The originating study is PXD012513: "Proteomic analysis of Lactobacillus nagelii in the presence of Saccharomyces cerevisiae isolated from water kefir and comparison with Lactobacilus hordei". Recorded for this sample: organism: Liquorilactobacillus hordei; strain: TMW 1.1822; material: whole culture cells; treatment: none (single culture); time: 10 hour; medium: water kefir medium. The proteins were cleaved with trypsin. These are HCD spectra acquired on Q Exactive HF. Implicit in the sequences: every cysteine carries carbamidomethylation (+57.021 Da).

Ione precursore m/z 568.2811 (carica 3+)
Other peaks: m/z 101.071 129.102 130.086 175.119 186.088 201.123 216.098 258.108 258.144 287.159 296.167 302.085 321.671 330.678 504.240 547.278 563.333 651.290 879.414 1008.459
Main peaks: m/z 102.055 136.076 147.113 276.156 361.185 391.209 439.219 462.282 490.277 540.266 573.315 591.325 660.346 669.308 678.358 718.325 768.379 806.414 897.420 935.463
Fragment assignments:
| m/z | ion |
|---|---|
| 147.113 | y1 +K |
| 276.156 | y2 +E |
| 439.219 | y3 +Y |
| 540.266 | y4 +T |
| 669.308 | y5 +E |
| 768.379 | y6 +V |
| 897.420 | y7 +E |
| 391.209 | b3 +RAY |
| 490.277 | b4 +V |
| 591.325 | b5 +T |
| 296.167 | b5²⁺ |
| 678.358 | b6 +S |
| 806.414 | b7 +Q |
| 935.463 | b8 +E |
| 129.102 | y1-H2O |
| 130.086 | y1-NH3 |
| 258.144 | y2-H2O |
| 879.414 | y7-H2O |
| 1008.459 | y8-NH3 |
| 504.240 | y8-H2O²⁺ |
| 573.315 | b5-H2O |
| 287.159 | b5-H2O²⁺ |
| 660.346 | b6-H2O |
| 330.678 | b6-H2O²⁺ |
| 462.282 | a4 |
| 563.333 | a5 |
| 201.123 | internal-VT |
| 216.098 | internal-SQ |
| 258.108 | internal-QE |
| 101.071 | Q immonium |
| 102.055 | E immonium |
| 136.076 | Y immonium |
ID: RAYVTSQEVETYEK
Estimated confidence: firm
PTMs: none; Elemental formula: C74H115N19O27; Error: +0.3 ppm; Matched intensity: 87%; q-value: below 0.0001; Order not shown by the fragments: R1-Y3